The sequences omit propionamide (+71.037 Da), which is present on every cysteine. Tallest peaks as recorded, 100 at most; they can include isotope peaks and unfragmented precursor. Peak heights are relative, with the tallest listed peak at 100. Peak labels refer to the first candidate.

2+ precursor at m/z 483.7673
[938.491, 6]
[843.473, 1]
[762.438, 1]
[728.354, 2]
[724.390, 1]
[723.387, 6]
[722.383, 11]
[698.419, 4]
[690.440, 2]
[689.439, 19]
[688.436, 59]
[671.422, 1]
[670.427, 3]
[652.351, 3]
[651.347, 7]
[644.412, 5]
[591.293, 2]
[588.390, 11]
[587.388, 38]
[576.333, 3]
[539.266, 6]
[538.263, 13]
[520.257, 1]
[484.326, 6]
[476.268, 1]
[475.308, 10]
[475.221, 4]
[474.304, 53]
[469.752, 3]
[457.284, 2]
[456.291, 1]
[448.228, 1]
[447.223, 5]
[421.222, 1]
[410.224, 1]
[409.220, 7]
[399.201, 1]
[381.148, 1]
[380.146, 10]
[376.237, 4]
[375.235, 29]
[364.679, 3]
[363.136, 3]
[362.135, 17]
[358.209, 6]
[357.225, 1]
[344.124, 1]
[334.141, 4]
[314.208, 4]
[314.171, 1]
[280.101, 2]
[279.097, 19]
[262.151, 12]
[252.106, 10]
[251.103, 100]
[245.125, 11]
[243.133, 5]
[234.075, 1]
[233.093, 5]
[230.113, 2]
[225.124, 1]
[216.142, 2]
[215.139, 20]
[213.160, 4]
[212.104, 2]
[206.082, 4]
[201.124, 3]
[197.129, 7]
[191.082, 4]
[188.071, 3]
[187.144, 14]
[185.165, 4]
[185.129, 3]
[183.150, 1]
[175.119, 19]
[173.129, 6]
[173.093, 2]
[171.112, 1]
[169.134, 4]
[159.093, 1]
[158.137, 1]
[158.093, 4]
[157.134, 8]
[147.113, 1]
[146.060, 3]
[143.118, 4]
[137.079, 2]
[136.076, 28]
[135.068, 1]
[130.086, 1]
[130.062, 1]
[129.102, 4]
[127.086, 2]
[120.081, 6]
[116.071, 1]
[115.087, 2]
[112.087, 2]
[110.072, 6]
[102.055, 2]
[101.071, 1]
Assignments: y1 +R = 175.119; y2 +S = 262.151; y3 +L = 375.235; y4 +V = 474.304; y5 +L = 587.388; y6 +T = 688.436; b2 +DY = 279.097; b3 +T = 380.146; y1-NH3 = 158.093; y2-NH3 = 245.125; y3-H2O = 357.225; y3-NH3 = 358.209; y4-H2O = 456.291; y6-H2O = 670.427; b3-H2O = 362.135; b4-H2O = 475.221; a2 = 251.103; internal-LS-CO = 173.129; internal-LV-CO = 185.165; internal-TL-CO = 187.144; internal-TL-H2O = 197.129; internal-LS = 201.124; internal-LV = 213.160; internal-TL = 215.139; internal-TLV = 314.208; Imm-R-NH3 = 112.087; Imm-Y = 136.076; Imm-Y iso1 = 137.079; internal-TL iso1 = 216.142; a2 iso1 = 252.106; b2 iso1 = 280.101; b3-H2O iso1 = 363.136; y3 iso1 = 376.237; b3 iso1 = 381.148; y4 iso1 = 475.308; y5 iso1 = 588.390; y6 iso1 = 689.439; y6 iso2 = 690.440
Best match: DYTLVLSR [0.99]
Modifications: none | Formula: C43H71N11O14 | Calculated monoisotopic mass: 965.5182 Da | Precursor mass error: +1.9 ppm | Matched intensity: 74% | Bonds covered: 6 of 7 | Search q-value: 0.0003

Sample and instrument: The peptides result from digestion with trypsin. Instrument | Q Exactive.